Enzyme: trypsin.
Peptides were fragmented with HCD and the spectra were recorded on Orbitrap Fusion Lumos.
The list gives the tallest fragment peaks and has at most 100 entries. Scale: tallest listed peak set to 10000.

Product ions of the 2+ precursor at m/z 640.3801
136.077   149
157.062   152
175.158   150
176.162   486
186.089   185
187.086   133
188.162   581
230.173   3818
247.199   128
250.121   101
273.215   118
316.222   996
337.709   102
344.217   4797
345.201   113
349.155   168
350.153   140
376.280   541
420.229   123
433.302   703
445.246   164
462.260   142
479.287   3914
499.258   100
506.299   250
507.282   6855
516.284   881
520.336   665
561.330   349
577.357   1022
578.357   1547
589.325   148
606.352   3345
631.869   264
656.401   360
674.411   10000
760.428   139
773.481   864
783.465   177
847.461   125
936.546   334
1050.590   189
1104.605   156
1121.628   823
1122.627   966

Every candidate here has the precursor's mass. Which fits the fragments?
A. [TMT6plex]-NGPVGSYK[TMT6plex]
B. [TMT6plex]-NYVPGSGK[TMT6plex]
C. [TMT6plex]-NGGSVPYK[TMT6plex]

B fits best. b and y ions that find a matching peak: 3 for A, 13 for B and 3 for C.

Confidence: 99%
Identified fragments:
Y immonium 136.077
cleaved tag 230.173
a1+ 316.222
y5++ 337.709
b1+ 344.217
y1+ 376.280
y2+ 433.302
a2+ 479.287
b2+ 507.282
y3+ 520.336
y4+ 577.357
a3+ 578.357
b3-NH3+ 589.325
b3+ 606.352
prec-NH3++ 631.869
y5-H2O+ 656.401
y5+ 674.411
b5+ 760.428
y6+ 773.481
b6+ 847.461
y7+ 936.546